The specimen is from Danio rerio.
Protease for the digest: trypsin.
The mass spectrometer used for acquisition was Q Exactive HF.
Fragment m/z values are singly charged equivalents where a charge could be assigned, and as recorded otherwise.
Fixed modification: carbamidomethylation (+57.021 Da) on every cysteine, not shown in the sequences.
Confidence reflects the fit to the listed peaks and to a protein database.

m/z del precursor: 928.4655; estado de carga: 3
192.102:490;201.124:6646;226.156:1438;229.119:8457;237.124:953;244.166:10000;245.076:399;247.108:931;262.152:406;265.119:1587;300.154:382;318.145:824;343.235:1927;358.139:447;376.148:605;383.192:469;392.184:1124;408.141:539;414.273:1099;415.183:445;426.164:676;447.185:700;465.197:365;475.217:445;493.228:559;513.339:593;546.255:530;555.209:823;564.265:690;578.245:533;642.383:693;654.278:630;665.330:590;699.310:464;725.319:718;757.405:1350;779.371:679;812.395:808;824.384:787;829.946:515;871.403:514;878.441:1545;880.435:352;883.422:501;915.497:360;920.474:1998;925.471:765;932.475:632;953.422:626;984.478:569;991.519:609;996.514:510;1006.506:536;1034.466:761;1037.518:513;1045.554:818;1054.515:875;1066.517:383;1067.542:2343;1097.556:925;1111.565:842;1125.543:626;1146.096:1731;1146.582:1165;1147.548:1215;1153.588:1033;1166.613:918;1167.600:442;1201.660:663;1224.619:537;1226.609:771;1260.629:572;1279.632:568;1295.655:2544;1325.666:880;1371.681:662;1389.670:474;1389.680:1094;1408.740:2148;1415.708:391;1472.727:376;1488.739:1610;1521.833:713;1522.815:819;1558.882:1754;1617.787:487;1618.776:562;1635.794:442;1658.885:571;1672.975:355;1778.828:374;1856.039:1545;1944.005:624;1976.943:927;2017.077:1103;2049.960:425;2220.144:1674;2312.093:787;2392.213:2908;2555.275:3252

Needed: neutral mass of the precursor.
2782.375 Da, from (m/z − 1.00728) × 3.

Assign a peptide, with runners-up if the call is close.
1. VEYTAFEDGLHLIEVFYDEVAVPK	0.99

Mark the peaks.
y2 244.166
y3 343.235
y4 414.273
y5 513.339
y6 642.383
y7 757.405
y8 920.474
y9 1067.542
y10 1166.613
y11 1295.655
y12 1408.740
y13 1521.833
y14 1658.885
y14^2 829.946
y17 1944.005
y19 2220.144
y20^2 1146.096
y21 2392.213
y22 2555.275
b2 229.119
b3 392.184
b4 493.228
b5 564.265
b13 1488.739
b14 1617.787
y2-H2O 226.156
b4-H2O 475.217
b5-H2O 546.255
a2 201.124
YT-CO internal 237.124
ED internal 245.076
YT-H2O internal 247.108
YT internal 265.119
EVA internal 300.154
YDE internal 408.141
EDGL internal 415.183
FYD internal 426.164
EYTA internal 465.197
FYDE internal 555.209

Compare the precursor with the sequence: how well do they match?
Error in ppm: +0.2 (calculated m/z 928.4653).

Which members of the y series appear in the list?
y2, y3, y4, y5, y6, y7, y8, y9, y10, y11, y12, y13, y14, y17, y19, y20, y21 and y22.

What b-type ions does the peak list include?
b2, b3, b4, b5, b13 and b14.